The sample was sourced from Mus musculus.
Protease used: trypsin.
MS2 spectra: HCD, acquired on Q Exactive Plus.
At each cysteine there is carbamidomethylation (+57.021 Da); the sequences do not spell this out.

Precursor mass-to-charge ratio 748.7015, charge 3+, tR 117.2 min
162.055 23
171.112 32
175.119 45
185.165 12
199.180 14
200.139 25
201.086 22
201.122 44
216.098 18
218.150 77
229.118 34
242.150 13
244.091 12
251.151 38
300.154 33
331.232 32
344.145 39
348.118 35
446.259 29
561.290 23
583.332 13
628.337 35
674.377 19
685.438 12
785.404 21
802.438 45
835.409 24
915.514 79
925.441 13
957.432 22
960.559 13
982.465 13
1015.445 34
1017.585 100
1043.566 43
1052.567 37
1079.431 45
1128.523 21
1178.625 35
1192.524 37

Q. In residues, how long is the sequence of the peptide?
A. 19 amino acid residues.

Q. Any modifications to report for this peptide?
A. Yes, it bears oxidation on M3.

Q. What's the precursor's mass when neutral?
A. 2243.083 Da. Working: subtract the proton mass 1.00728 from the m/z, then multiply by 3.

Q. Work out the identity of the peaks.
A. y2 218.150, y3 331.232, y4 446.259, y5 561.290, y6 674.377, y7 802.438, y8 915.514, y9 1052.567, y10(2+) 583.332, y14(2+) 835.409, b2 200.139, b9 1079.431, b10 1192.524, b16(2+) 957.432, y2-NH3 201.122, y7-NH3 785.404, b9-CH4SO 1015.445, b10-CH4SO 1128.523, int. EV 229.118, int. LQ 242.150, int. LH 251.151, int. DIA 300.154, int. IDD 344.145

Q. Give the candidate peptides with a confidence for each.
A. KAM[Oxidation]EVEMEDLHLQIDDIAK
ID confidence: 0.85
Next best: KAMEVEM[Oxidation]EDLHLQIDDIAK [0.10]